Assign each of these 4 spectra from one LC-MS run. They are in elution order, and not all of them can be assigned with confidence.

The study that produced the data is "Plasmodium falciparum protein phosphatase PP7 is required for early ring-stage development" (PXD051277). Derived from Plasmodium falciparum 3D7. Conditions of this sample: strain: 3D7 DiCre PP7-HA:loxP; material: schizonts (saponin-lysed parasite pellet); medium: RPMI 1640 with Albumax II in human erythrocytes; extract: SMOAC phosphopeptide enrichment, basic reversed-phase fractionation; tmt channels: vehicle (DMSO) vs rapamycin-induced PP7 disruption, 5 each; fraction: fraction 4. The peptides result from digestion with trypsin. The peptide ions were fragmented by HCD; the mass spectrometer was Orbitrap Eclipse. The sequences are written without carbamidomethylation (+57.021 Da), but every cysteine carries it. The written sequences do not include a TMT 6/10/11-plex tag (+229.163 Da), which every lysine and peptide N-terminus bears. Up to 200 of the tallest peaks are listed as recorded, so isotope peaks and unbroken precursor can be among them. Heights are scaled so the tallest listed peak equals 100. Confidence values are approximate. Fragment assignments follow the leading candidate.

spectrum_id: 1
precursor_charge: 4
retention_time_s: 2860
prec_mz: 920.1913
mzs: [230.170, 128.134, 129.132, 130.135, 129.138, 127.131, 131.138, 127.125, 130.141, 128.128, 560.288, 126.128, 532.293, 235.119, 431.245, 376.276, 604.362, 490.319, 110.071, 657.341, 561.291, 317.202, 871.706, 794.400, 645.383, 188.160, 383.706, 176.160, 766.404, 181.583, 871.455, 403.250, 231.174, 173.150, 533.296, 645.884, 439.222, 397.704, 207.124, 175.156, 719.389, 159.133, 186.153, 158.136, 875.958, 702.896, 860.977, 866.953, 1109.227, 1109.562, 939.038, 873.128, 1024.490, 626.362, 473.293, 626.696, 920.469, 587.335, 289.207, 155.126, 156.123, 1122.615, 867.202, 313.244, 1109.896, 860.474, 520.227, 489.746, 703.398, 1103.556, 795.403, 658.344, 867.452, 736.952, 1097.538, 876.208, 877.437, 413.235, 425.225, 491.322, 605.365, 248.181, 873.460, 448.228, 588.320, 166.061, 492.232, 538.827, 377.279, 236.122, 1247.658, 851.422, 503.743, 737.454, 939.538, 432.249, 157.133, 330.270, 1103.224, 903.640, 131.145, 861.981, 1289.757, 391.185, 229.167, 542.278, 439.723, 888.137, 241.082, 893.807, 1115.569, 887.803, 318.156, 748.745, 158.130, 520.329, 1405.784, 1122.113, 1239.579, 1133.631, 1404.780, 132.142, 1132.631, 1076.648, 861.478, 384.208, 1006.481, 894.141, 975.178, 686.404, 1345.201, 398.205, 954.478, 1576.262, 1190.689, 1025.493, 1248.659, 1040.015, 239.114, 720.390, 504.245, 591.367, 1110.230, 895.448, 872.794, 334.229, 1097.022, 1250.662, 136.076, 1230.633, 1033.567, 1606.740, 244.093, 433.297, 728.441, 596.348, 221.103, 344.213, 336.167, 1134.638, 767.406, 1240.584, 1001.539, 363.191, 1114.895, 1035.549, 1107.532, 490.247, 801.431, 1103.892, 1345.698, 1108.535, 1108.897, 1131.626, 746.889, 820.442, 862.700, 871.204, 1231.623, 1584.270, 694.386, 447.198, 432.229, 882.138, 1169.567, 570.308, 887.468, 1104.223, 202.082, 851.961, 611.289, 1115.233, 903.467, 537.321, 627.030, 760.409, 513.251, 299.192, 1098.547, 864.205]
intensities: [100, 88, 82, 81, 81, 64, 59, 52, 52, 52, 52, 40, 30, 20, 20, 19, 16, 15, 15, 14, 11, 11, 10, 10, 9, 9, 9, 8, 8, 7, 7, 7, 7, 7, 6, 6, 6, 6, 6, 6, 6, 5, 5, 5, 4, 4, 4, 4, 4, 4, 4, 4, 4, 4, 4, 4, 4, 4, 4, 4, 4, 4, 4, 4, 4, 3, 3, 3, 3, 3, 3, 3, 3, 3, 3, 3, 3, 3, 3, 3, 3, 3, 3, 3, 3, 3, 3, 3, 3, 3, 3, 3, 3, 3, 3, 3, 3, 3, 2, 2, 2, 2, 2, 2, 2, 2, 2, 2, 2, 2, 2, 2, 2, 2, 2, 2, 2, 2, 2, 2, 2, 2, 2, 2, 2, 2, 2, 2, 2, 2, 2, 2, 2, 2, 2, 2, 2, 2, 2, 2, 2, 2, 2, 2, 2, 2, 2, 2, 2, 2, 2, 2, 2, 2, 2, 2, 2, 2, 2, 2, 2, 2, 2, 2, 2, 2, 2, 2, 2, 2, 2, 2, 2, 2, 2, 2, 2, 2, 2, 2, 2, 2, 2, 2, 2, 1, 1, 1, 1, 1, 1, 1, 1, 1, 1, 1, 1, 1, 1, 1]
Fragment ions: 376.276 [y1 +K], 490.319 [y2 +N], 604.362 [y3 +N], 719.389 [y4 +N[Deamidated]], 1076.648 [y5 +K], 538.827 [y5(2+)], 1190.689 [y6 +N], 1289.757 [y7 +V], 645.383 [y7(2+)], 1404.780 [y8 +D], 702.896 [y8(2+)], 760.409 [y9(2+) +D], 939.038 [y10(2+) +K], 626.362 [y10(3+)], 317.202 [b1 +S], 431.245 [b2 +N], 560.288 [b3 +E], 657.341 [b4 +P], 794.400 [b5 +H], 397.704 [b5(2+)], 895.448 [b6 +T], 448.228 [b6(2+)], 1024.490 [b7 +E], 1239.579 [b9 +TN], 473.293 [y2-17], 587.335 [y3-17], 694.386 [y8-17(2+)], 413.235 [b2-18], 542.278 [b3-18], 877.437 [b6-18], 439.222 [b6-18(2+)], 1006.481 [b7-18], 503.743 [b7-18(2+)], 1107.532 [b8-18], 611.289 [b9-18(2+)], 289.207 [a1], 403.250 [a2], 532.293 [a3], 766.404 [a5], 867.452 [a6], 207.124 [internal-PH-28], 221.103 [internal-HT-18], 235.119 [internal-PH], 239.114 [internal-HT], 244.093 [internal-NE], 318.156 [internal-PHT-18], 336.167 [internal-PHT], 588.320 [internal-DKD], 686.404 [internal-DVNK], 110.071 [immonium H], 230.170 [whole tag], 126.128 [reporter ion], 127.125 [reporter ion], 127.131 [reporter ion], 128.128 [reporter ion], 128.134 [reporter ion], 129.132 [reporter ion], 129.138 [reporter ion], 130.135 [reporter ion], 130.141 [reporter ion], 131.138 [reporter ion], 131.145 [reporter ion], 132.142 [reporter ion isotope], 231.174 [whole tag isotope], 236.122 [internal-PH isotope], 377.279 [y1 isotope], 398.205 [b5(2+) isotope], 432.249 [b2 isotope], 439.723 [b6-18(2+) isotope], 491.322 [y2 isotope], 504.245 [b7-18(2+) isotope], 533.296 [a3 isotope], 561.291 [b3 isotope], 605.365 [y3 isotope], 626.696 [y10(3+) isotope], 627.030 [y10(3+) 2nd isotope], 645.884 [y7(2+) isotope], 658.344 [b4 isotope], 703.398 [y8(2+) isotope], 720.390 [y4 isotope], 767.406 [a5 isotope], 795.403 [b5 isotope], 939.538 [y10(2+) isotope], 1025.493 [b7 isotope], 1108.535 [b8-18 isotope], 1240.584 [b9 isotope], 1405.784 [y8 isotope]
Top candidate: SNEPHTETNS[Phospho]S[Phospho]IDKDDVNKN[Deamidated]NNK [0.85]
Elemental formula: C135[13C]16H247N37[15N]4O60P2

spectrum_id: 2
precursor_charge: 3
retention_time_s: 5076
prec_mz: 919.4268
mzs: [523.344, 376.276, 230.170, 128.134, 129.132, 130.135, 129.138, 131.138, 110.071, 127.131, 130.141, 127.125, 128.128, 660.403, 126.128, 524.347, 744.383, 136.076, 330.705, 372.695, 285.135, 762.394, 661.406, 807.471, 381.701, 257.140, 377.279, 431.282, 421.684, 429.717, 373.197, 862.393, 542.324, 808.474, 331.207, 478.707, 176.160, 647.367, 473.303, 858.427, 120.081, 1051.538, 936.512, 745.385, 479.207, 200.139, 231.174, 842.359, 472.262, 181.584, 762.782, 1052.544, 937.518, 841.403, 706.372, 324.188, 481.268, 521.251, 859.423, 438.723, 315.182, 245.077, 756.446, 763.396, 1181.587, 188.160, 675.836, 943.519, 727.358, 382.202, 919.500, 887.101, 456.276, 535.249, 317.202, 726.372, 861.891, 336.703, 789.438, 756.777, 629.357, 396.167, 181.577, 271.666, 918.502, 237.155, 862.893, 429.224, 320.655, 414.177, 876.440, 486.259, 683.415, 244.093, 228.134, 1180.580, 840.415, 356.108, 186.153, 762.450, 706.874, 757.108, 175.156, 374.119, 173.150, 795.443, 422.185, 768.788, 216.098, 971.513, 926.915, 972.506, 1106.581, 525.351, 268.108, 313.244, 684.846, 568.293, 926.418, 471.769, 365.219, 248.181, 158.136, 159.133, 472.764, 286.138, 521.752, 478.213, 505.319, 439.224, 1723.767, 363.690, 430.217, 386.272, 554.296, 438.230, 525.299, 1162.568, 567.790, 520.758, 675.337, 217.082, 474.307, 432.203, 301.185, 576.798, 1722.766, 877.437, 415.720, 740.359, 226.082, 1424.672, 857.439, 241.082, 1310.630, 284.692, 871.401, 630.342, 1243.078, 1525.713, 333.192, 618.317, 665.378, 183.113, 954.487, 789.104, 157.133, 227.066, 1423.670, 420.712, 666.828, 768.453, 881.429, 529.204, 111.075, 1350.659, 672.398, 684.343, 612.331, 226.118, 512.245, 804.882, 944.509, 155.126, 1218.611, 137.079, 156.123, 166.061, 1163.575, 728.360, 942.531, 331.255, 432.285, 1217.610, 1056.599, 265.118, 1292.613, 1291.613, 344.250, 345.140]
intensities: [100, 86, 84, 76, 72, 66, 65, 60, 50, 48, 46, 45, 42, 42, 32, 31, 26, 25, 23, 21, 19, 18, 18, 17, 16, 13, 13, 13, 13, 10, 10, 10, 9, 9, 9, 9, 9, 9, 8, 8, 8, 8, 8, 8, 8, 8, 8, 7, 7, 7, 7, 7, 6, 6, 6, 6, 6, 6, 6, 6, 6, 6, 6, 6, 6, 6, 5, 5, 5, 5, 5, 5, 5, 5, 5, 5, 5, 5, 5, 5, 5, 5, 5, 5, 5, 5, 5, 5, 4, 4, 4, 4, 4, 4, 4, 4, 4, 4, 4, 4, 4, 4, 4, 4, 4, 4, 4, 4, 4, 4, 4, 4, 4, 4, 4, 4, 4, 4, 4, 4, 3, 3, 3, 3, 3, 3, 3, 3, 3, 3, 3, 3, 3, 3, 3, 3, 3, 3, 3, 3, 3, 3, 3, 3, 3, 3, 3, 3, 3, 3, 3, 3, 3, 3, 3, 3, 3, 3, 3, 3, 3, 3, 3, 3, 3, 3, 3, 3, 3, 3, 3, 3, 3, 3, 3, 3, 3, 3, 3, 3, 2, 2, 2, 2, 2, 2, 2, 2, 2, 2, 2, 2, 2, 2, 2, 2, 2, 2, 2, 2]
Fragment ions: 376.276 [y1 +K], 523.344 [y2 +F], 660.403 [y3 +H], 330.705 [y3(2+)], 807.471 [y4 +F], 936.512 [y5 +E], 1051.538 [y6 +D], 1180.580 [y7 +E], 1423.670 [y9 +NE], 317.202 [b1 +S], 473.303 [b2 +R], 237.155 [b2(2+)], 647.367 [b4 +SS], 324.188 [b4(2+)], 762.394 [b5 +N[Deamidated]], 381.701 [b5(2+)], 876.440 [b6 +N], 438.723 [b6(2+)], 1162.568 [y7-18], 1291.613 [y8-18], 456.276 [b2-17], 542.324 [b3-18], 271.666 [b3-18(2+)], 629.357 [b4-18], 630.342 [b4-17], 315.182 [b4-18(2+)], 744.383 [b5-18], 372.695 [b5-18(2+)], 858.427 [b6-18], 429.717 [b6-18(2+)], 971.513 [b7-18], 486.259 [b7-18(2+)], 200.139 [internal-NI-28], 216.098 [internal-TN], 217.082 [internal-ED-28], 226.082 [internal-NE-18], 227.066 [internal-ED-18], 228.134 [internal-NI], 244.093 [internal-NE], 245.077 [internal-ED], 257.140 [internal-FH-28], 285.135 [internal-FH], 345.140 [internal-TNE], 356.108 [internal-EED-18], 374.119 [internal-EED], 396.167 [internal-EFH-18], 414.177 [internal-EFH], 432.203 [internal-FHF], 529.204 [internal-DEFH], 110.071 [immonium H], 120.081 [immonium F], 136.076 [immonium Y], 230.170 [whole tag], 126.128 [reporter ion], 127.125 [reporter ion], 127.131 [reporter ion], 128.128 [reporter ion], 128.134 [reporter ion], 129.132 [reporter ion], 129.138 [reporter ion], 130.135 [reporter ion], 130.141 [reporter ion], 131.138 [reporter ion], 111.075 [immonium H isotope], 137.079 [immonium Y isotope], 231.174 [whole tag isotope], 286.138 [internal-FH isotope], 331.207 [y3(2+) isotope], 373.197 [b5-18(2+) isotope], 377.279 [y1 isotope], 382.202 [b5(2+) isotope], 430.217 [b6-18(2+) isotope], 439.224 [b6(2+) isotope], 474.307 [b2 isotope], 524.347 [y2 isotope], 525.351 [y2 2nd isotope], 661.406 [y3 isotope], 745.385 [b5-18 isotope], 763.396 [b5 isotope], 808.474 [y4 isotope], 859.423 [b6-18 isotope], 877.437 [b6 isotope], 937.518 [y5 isotope], 1052.544 [y6 isotope], 1163.575 [y7-18 isotope], 1181.587 [y7 isotope], 1292.613 [y8-18 isotope], 1424.672 [y9 isotope]
Top candidate: SRSSN[Deamidated]NIY[Phospho]TNEEDEFHFK [0.90]
Elemental formula: C111[13C]8H177N28[15N]2O43P

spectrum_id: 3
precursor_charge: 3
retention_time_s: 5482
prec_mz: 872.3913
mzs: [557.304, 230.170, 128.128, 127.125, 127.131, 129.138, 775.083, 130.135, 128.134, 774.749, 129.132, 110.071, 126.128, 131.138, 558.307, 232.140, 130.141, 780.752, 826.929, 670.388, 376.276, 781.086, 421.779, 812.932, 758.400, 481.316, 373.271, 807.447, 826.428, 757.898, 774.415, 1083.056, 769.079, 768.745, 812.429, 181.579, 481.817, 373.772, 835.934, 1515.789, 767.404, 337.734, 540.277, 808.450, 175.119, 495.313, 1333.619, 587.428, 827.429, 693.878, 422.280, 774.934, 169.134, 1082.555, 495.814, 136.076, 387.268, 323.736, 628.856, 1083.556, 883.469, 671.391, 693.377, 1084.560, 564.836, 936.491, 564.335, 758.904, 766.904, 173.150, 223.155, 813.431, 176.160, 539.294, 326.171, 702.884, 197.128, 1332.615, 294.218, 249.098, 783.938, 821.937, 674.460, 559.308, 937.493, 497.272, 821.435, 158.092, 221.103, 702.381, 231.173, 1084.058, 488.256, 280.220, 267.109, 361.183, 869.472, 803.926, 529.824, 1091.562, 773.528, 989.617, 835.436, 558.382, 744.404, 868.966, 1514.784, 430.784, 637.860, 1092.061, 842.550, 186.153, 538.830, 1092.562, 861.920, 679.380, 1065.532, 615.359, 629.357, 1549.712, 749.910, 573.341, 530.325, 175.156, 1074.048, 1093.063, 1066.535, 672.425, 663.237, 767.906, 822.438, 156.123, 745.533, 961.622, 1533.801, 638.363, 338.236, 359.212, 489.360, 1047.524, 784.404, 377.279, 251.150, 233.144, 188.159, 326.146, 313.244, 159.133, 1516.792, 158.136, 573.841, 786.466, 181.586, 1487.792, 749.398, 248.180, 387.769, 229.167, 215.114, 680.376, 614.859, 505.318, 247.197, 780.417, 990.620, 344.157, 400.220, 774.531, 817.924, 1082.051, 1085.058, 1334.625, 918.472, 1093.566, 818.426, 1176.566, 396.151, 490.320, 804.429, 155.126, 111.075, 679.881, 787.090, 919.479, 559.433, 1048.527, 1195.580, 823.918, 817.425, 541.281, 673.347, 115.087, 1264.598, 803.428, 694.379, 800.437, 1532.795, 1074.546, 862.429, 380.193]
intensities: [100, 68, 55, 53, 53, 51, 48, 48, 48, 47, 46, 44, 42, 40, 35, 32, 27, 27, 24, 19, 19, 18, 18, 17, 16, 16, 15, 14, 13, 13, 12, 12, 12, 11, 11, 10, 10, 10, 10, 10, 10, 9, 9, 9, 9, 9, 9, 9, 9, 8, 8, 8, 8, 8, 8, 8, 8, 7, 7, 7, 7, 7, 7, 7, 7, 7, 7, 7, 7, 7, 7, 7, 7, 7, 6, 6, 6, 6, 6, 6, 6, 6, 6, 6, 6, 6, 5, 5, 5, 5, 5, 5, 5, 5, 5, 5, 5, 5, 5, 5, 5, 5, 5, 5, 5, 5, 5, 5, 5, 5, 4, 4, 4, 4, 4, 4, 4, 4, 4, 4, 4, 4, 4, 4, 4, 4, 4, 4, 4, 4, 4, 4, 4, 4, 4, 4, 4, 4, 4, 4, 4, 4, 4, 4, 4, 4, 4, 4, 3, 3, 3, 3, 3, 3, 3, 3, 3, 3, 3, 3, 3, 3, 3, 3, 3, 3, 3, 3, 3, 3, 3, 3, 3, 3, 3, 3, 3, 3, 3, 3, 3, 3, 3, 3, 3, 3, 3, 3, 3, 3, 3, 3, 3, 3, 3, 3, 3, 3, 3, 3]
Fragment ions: 175.119 [y1 +R], 232.140 [y2 +G], 361.183 [y3 +E], 557.304 [y5 +PV], 670.388 [y6 +I], 807.447 [y7 +H], 936.491 [y8 +E], 1065.532 [y9 +E], 587.428 [b1 +K], 294.218 [b1(2+)], 674.460 [b2 +S], 337.734 [b2(2+)], 773.528 [b3 +V], 387.268 [b3(2+)], 158.092 [y1-17], 215.114 [y2-17], 344.157 [y3-17], 539.294 [y5-18], 540.277 [y5-17], 918.472 [y8-18], 1047.524 [y9-18], 1176.566 [y10-18], 842.550 [b4-98], 421.779 [b4-98(2+)], 989.617 [b5-98], 495.313 [b5-98(2+)], 559.433 [a1], 745.533 [a3], 326.171 [internal-PVE], 380.193 [internal-EHI], 396.151 [internal-EEH], 110.071 [immonium H], 230.170 [whole tag], 126.128 [reporter ion], 127.125 [reporter ion], 127.131 [reporter ion], 128.128 [reporter ion], 128.134 [reporter ion], 129.132 [reporter ion], 129.138 [reporter ion], 130.135 [reporter ion], 130.141 [reporter ion], 131.138 [reporter ion], 111.075 [immonium H isotope], 231.173 [whole tag isotope], 233.144 [y2 isotope], 338.236 [b2(2+) isotope], 387.769 [b3(2+) isotope], 422.280 [b4-98(2+) isotope], 495.814 [b5-98(2+) isotope], 541.281 [y5-17 isotope], 558.307 [y5 isotope], 559.308 [y5 2nd isotope], 671.391 [y6 isotope], 774.531 [b3 isotope], 808.450 [y7 isotope], 919.479 [y8-18 isotope], 937.493 [y8 isotope], 990.620 [b5-98 isotope], 1048.527 [y9-18 isotope], 1066.535 [y9 isotope]
Top candidate: KSVS[Phospho]FS[Phospho]S[Phospho]EEEHIPVEGR [0.95]
Elemental formula: C98[13C]8H172N25[15N]2O43P3

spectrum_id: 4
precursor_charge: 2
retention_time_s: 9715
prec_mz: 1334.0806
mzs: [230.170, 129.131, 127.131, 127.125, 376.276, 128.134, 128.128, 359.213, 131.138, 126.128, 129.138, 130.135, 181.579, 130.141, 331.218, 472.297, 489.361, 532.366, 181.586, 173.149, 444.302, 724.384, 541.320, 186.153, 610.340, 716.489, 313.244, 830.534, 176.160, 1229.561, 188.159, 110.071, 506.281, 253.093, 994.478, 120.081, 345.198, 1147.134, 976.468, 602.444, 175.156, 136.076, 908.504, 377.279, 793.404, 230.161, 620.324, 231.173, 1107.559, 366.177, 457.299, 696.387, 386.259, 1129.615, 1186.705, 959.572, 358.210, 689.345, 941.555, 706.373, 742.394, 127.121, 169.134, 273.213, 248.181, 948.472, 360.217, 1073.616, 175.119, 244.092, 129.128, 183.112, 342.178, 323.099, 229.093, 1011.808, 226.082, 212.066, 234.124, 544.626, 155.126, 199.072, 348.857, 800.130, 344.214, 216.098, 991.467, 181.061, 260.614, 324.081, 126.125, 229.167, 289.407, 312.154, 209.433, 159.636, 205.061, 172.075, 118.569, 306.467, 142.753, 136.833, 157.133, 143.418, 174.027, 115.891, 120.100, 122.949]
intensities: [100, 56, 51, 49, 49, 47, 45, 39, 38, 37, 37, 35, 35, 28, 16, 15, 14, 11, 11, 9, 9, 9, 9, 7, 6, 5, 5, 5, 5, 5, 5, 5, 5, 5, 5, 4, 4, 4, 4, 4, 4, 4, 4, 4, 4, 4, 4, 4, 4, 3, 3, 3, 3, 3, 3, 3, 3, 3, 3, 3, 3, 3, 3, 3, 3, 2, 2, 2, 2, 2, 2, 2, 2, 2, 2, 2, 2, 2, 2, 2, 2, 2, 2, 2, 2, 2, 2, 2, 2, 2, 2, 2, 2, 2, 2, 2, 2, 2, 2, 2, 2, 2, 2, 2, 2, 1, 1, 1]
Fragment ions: 376.276 [y1 +K], 489.361 [y2 +I], 602.444 [y3 +L], 716.489 [y4 +N], 830.534 [y5 +N], 959.572 [y6 +E], 1073.616 [y7 +N], 1186.705 [y8 +L], 359.213 [b1 +E], 472.297 [b2 +L], 941.555 [y6-18], 541.320 [b3-98], 331.218 [a1], 444.302 [a2], 342.178 [internal-NNL], 230.170 [whole tag], 126.125 [reporter ion], 126.128 [reporter ion], 127.121 [reporter ion], 127.125 [reporter ion], 127.131 [reporter ion], 128.128 [reporter ion], 128.134 [reporter ion], 129.128 [reporter ion], 129.131 [reporter ion], 129.138 [reporter ion], 130.135 [reporter ion], 130.141 [reporter ion], 131.138 [reporter ion], 231.173 [whole tag isotope], 360.217 [b1 isotope], 377.279 [y1 isotope]
Top candidate: ELS[Phospho]S[Phospho]NS[Phospho]S[Phospho]NILNENNLIK [0.70]